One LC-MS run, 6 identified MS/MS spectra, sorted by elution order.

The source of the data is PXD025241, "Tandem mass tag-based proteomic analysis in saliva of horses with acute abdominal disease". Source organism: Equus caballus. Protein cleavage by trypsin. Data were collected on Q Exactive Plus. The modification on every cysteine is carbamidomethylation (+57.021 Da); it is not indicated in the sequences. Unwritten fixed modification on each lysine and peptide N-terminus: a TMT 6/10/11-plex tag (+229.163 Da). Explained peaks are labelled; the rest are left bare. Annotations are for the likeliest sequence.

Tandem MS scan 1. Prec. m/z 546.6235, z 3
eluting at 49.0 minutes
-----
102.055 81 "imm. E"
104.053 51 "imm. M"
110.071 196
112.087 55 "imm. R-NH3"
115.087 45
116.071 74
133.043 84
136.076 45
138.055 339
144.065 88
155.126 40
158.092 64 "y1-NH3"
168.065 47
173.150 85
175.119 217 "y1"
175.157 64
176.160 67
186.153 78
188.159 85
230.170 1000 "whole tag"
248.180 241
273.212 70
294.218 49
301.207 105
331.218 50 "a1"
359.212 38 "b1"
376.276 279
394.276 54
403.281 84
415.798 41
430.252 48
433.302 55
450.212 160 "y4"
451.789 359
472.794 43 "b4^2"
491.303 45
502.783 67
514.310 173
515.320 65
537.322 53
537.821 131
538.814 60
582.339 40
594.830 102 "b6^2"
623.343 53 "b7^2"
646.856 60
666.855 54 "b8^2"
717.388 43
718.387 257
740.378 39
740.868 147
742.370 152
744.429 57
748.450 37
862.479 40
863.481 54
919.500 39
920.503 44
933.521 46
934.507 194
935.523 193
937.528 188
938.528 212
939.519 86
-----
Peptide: EKVEEDGSMR, very likely

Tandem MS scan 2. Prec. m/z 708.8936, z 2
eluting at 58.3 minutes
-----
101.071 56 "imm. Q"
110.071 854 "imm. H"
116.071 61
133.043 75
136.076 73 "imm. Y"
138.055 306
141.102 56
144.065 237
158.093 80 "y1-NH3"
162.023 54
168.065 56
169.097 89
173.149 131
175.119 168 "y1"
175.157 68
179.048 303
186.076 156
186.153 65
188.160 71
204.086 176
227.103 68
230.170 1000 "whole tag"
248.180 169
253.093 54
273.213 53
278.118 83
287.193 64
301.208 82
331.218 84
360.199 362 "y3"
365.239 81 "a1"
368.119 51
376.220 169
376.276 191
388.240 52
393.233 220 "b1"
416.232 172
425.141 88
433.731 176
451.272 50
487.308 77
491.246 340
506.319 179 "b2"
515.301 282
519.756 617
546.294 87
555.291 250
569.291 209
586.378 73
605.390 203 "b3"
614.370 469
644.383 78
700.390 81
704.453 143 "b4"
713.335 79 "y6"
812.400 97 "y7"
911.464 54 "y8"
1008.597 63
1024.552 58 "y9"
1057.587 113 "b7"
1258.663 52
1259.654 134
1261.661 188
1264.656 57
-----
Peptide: YLVVHTDQGR, near certain

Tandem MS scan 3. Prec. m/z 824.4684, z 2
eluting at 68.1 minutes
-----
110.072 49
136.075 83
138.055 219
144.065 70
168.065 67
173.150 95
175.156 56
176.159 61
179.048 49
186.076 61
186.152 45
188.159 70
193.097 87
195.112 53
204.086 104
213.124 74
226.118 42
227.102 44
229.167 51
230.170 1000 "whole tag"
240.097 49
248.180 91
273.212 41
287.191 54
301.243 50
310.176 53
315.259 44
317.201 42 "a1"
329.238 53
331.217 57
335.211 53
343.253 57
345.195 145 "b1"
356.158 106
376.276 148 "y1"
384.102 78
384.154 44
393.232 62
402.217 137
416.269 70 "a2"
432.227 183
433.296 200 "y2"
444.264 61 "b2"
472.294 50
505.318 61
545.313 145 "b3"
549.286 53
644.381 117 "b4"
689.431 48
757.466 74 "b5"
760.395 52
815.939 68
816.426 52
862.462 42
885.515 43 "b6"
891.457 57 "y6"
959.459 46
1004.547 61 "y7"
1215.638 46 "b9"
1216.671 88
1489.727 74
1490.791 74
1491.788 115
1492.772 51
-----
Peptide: DVTVLQNTDGK, near certain

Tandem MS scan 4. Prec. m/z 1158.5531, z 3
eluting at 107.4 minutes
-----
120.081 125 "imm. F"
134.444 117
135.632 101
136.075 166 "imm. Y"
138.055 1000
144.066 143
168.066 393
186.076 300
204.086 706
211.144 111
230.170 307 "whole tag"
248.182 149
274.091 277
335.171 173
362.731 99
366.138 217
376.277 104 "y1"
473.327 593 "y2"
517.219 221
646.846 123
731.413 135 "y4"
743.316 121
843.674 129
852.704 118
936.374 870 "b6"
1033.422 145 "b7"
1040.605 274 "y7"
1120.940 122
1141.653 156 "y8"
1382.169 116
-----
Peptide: CCAEADPPACYATVFDQFTPLVEEPK, very likely

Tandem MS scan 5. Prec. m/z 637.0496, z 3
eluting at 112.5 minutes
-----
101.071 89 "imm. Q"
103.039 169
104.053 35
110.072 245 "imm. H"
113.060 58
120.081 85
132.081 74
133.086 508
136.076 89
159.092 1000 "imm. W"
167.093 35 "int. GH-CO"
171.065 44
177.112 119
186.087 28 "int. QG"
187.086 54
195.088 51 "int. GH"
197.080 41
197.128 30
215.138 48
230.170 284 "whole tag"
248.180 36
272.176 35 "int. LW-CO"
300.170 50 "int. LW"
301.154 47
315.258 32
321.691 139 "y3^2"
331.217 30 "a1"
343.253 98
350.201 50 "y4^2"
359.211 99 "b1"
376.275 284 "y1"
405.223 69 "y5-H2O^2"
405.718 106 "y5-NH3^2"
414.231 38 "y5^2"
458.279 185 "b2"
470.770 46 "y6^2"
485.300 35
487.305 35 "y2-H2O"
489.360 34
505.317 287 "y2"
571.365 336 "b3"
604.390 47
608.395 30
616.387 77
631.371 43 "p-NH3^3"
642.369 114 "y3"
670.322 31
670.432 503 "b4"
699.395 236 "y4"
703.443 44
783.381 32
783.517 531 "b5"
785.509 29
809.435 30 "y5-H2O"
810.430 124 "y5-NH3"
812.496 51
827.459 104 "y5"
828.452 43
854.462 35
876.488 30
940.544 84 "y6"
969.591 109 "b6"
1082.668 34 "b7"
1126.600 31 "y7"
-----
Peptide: EVLVLWLQGHEK, near certain

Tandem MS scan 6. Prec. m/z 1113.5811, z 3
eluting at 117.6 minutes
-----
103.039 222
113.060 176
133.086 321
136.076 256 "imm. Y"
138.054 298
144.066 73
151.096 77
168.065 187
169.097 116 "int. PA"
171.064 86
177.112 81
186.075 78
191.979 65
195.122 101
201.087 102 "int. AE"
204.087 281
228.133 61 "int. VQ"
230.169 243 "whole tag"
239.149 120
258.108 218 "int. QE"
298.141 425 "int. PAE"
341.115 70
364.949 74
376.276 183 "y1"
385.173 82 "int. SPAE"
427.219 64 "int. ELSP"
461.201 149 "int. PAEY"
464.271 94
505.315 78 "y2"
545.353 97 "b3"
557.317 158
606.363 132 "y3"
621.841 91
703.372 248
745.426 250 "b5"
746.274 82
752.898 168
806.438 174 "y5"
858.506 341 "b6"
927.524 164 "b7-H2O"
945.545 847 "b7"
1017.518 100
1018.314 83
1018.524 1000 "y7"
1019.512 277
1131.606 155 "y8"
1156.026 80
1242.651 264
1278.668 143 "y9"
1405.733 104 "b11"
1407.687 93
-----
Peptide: TITAELSPAEYVEAVQEFIPDEATEK, very likely